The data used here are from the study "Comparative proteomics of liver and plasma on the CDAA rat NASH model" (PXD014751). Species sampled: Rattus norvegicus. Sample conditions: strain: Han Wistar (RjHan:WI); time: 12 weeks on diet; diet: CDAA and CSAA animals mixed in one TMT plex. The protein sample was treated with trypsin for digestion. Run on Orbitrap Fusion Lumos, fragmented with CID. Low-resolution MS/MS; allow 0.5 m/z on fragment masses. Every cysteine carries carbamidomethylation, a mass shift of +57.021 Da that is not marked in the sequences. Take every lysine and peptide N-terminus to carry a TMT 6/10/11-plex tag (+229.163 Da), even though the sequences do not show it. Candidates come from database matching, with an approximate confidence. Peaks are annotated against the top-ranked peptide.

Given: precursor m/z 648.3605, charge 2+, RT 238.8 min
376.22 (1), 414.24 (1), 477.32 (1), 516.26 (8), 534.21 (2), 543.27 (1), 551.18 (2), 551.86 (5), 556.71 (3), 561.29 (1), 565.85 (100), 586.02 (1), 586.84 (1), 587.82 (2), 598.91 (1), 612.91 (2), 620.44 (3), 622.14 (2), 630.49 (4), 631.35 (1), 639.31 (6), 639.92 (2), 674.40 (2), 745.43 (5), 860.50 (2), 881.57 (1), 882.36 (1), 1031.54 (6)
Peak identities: y6 = 622.14, b4 = 674.40, b5 +A = 745.43, b6 +D = 860.50, b8 +GN = 1031.54, prec-18^2 = 639.31
Candidate: AIFLADGNVF - fairly high
PTMs: only the fixed ones
Chemical formula: C59[13C]4H95N12[15N]O16
Calculated mass: 1294.7124 Da
Error: -4.6 ppm
Backbone bonds with an ion: 4 of 9
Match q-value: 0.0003
Source protein: Coronin (Coro1c, A6J220)
Species: Rattus norvegicus
Precursor neutral mass: 1294.706 Da
Cleavage: one end was not made by the enzyme